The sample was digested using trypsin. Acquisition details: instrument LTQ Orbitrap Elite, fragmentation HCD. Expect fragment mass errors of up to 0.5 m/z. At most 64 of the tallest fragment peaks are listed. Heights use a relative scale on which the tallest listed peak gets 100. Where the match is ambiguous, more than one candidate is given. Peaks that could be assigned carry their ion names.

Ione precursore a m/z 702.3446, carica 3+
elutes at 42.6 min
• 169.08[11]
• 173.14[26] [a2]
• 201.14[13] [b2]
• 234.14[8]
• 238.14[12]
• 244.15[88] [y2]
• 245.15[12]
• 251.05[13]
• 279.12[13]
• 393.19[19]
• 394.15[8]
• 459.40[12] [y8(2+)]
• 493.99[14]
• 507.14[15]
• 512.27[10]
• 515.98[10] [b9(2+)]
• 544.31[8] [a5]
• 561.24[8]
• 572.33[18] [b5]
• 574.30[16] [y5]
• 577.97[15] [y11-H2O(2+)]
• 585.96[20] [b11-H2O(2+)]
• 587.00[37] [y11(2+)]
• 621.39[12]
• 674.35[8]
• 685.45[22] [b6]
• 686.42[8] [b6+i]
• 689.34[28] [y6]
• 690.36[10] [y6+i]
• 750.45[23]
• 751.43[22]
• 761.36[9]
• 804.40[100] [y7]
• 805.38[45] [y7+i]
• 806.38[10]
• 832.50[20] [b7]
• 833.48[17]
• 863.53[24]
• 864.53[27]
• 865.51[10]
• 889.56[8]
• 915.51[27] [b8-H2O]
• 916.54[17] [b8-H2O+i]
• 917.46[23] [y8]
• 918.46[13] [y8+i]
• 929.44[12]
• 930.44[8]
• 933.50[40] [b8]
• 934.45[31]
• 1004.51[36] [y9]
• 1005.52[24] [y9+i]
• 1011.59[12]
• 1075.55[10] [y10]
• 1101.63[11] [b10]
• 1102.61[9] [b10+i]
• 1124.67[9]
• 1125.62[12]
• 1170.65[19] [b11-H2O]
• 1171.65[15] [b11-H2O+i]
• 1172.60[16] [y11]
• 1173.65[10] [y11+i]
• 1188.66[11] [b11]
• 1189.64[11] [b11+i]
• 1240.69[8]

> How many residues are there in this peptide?
Number of residues: 19.

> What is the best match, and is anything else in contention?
{"LSYAHLFTPASIDDSQDPK": "99%"}

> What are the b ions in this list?
b2, b5, b6, b7, b8, b9, b10 and b11.

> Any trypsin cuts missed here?
The peptide contains none.